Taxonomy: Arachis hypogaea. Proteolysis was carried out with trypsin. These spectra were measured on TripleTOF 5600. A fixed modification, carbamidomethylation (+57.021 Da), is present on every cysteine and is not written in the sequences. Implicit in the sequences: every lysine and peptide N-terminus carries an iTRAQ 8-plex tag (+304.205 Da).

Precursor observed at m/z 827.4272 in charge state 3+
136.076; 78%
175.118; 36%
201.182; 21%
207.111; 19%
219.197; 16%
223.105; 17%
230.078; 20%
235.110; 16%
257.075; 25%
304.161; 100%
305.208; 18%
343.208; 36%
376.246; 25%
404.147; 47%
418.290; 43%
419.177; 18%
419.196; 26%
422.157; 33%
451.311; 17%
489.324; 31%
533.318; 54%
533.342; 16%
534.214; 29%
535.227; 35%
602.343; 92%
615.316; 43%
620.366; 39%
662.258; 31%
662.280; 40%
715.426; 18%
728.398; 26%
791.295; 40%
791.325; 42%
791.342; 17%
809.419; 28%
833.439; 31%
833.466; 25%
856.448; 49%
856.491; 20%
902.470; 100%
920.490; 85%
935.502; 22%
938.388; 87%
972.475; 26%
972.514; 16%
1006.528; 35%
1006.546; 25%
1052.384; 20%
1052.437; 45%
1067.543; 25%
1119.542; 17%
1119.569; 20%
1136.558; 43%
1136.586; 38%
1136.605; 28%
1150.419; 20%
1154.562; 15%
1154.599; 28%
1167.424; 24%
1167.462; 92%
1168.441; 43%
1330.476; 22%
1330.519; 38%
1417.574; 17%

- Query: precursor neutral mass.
  M = (m/z − 1.00728) × 3 = 2479.260 Da.

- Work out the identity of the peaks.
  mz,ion
175.12,y1
343.21,y3
615.32,y6
728.40,y7
856.45,y8
376.25,b1
489.32,b2
620.37,b3
935.50,b6
1006.55,b7
715.43,b4-H2O
1119.57,b8-H2O
305.21,whole tag

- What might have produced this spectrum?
  AIMISDAMETGTVQINSAPAR (confidence 99%)

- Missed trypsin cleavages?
  It has none.